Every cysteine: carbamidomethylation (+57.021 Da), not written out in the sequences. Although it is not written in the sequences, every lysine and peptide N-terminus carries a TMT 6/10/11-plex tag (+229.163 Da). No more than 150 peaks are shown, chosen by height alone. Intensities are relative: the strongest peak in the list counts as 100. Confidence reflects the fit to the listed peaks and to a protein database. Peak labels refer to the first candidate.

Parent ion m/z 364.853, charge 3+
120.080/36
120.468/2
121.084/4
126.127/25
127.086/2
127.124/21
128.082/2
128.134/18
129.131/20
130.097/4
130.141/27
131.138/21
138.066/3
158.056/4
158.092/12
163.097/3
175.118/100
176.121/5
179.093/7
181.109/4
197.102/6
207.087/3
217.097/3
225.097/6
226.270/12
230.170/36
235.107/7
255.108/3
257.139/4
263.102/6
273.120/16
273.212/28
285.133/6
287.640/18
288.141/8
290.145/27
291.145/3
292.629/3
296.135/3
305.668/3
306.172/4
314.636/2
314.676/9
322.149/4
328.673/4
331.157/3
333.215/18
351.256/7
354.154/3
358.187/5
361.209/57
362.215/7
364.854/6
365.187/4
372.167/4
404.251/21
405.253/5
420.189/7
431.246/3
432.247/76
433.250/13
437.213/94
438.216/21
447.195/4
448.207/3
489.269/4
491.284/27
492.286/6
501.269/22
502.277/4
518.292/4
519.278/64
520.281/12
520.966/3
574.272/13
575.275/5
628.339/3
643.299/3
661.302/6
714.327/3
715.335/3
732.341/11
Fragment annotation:
reporter: 126.127
reporter: 127.124
reporter: 128.134
reporter: 129.131
reporter: 130.141
reporter: 131.138
y1-NH3: 158.092
y1: 175.118
y1 iso1: 176.121
cleaved tag: 230.170
y5-H2O²⁺: 322.149
y5²⁺: 331.157
a1: 333.215
b1: 361.209
b1 iso1: 362.215
prec³⁺: 364.854
prec³⁺ iso1: 365.187
a2: 404.251
a2 iso1: 405.253
b2: 432.247
b2 iso1: 433.250
y5-H2O: 643.299
y5: 661.302
y6-H2O: 714.327
y6-H2O iso1: 715.335
Top hit: MAQDGWR - probable
PTMs: only the fixed ones | Calculated monoisotopic mass: 1091.5385 Da | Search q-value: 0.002 | From protein: Alpha-N-acetylgalactosaminidase (NAGA, P17050) | Protein positions: 62-68 | Taxon: Homo sapiens | Measured neutral mass: 1091.537 Da | Order not shown by the fragments: Q3-W6

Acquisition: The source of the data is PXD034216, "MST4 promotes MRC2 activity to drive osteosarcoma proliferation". This one is from Homo sapiens. Conditions of this sample: strain: SaOS-2; material: osteosarcoma cells; tmt mix: MST4 overexpression and empty vector control, three replicates each. The digest was prepared with trypsin. MS instrument: Orbitrap Fusion | fragmentation: HCD.